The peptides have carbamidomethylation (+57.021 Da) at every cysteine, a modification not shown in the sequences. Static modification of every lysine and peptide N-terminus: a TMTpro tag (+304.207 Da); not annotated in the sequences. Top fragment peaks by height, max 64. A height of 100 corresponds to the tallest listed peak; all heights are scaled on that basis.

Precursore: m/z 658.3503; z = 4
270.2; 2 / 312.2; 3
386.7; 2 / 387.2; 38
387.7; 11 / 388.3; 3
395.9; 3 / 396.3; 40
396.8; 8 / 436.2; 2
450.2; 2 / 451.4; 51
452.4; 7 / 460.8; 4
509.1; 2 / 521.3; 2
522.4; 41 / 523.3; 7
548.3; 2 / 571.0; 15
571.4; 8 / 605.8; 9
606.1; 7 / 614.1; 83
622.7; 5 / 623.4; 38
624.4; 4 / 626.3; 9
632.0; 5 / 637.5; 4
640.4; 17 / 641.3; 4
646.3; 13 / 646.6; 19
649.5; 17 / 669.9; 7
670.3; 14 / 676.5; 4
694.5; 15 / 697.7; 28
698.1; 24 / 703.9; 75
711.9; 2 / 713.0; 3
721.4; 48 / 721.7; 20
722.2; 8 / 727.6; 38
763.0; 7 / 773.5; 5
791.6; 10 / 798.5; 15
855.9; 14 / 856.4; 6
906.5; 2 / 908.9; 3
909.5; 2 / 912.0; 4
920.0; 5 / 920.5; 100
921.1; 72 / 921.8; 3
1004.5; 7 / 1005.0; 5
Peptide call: LAAYAGHHEGGGVADEPATAK
Assignment confidence: 0.99
Lower-ranked matches: none found
PTMs: only the fixed ones; Formula: C103[13C]14H182N28[15N]4O36; Calculated mass: 2629.3746 Da; Explained intensity: 59%; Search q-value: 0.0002; Protein match: Uncharacterized protein (KY5_0894c, A0A291Q2S6); Species: Streptomyces formicae; Observed mass: 2629.372 Da; Residues the ladder does not order: L1-G11, G12-V13
Fragment assignments:
y3++ 312.2
y5++ 396.3
y1 451.4
y1 13C 452.4
y6++ 460.8
y2 522.4
y2 13C 523.3
b15+++ 571.0
b16+++ 614.1
y3 623.4
y3 13C 624.4
y10++ 632.0
b17+++ 646.6
b18+++ 670.3
y4 694.5
b19+++ 703.9
b20+++ 727.6
b13++ 763.0
y5 791.6
b14++ 798.5
b15++ 855.9
y6 or b16++ 920.5
b18++ 1004.5

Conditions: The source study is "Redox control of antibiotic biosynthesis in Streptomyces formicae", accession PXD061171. Sample from Streptomyces formicae. The sample: material: whole-cell biomass; medium: SFM agar; time: 5 days growth. The proteins underwent trypsin digestion. Spectra were acquired by CID fragmentation; the instrument was Orbitrap Eclipse. MS2 resolution: low (0.5 m/z tolerance).